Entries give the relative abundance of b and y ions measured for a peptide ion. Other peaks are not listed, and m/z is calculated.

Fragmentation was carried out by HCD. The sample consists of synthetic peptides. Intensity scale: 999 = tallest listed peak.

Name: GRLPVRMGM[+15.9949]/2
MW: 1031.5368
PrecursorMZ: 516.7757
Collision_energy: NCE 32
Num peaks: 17
166.053 999 y1
214.130 382 b2
223.075 752 y2
327.214 158 b3
340.222 272 b6++
353.672 159 y6++
354.115 65 y3
405.742 45 b7++
410.214 50 y7++
434.253 300 b8++
510.216 47 y4
523.335 154 b5
609.285 50 y5
706.337 579 y6
810.477 447 b7
819.422 287 y7
867.498 182 b8

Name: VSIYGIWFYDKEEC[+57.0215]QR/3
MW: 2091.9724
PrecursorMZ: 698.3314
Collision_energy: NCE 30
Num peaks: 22
175.119 35 y1
187.108 215 b2
300.192 43 b3
425.198 24 y6++
463.208 56 y3
482.711 22 y7++
564.243 62 y8++
592.251 76 y4
637.777 144 y9++
721.293 100 y5
730.817 470 y10++
787.359 109 y11++
815.870 729 y12++
849.388 168 y6
897.401 999 y13++
953.943 320 y14++
964.415 140 y7
997.459 390 y15++
1127.479 233 y8
1274.547 169 y9
1460.626 94 y10
1630.732 8 y12

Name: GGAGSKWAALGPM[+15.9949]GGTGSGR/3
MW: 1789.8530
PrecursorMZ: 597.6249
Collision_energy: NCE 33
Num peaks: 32
115.050 12 b2
175.119 60 y1
186.087 30 b3
232.140 26 y2
243.109 16 b4
319.172 20 y3
330.141 23 b5
358.180 16 b8++
369.664 48 y8++
376.194 135 y4
393.698 26 b9++
418.190 999 y9++
446.701 335 y10++
450.240 8 b10++
458.236 63 b6
477.242 123 y5
478.751 20 b11++
503.243 53 y11++
527.277 16 b12++
534.263 203 y6
591.284 980 y7
644.315 58 b7
715.352 110 b8
738.320 246 y8
786.389 311 b9
803.394 10 y17++
835.373 132 y9
892.394 169 y10
899.473 180 b10
956.495 240 b11
1005.478 16 y11
1076.515 10 y12

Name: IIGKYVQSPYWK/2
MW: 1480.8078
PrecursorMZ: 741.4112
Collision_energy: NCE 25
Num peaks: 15
147.113 89 y1
227.175 256 b2
333.192 124 y2
412.292 95 b4
575.355 84 b5
593.308 123 y4
599.816 208 y9++
628.327 999 y10++
674.424 233 b6
680.340 277 y5
684.869 368 y11++
808.399 264 y6
907.467 340 y7
1070.531 830 y8
1255.647 461 y10

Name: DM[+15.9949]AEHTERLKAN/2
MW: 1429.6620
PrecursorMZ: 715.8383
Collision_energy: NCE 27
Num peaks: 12
133.061 132 y1
263.070 168 b2
332.193 75 y3
463.149 150 b4
484.767 86 y8++
584.807 229 y10++
614.293 999 b10++
649.812 778 b11++
658.325 786 y11++
831.468 190 y7
968.527 321 y8
1099.484 134 b9

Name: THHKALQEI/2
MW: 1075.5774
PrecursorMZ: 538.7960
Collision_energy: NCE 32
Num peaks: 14
132.102 164 y1
239.114 999 b2
288.156 60 b5++
376.173 271 b3
389.203 51 y3
408.727 125 b7++
419.743 58 y7++
473.249 345 b8++
488.272 195 y8++
575.305 163 b5
688.389 152 b6
701.419 141 y6
816.448 139 b7
838.478 626 y7

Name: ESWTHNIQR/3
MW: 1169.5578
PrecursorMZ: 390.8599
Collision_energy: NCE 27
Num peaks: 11
175.119 123 y1
208.634 11 y3++
303.178 268 y2
334.185 568 y5++
384.709 999 y6++
416.262 145 y3
477.749 230 y7++
521.265 141 y8++
530.305 540 y4
667.363 160 y5
768.411 116 y6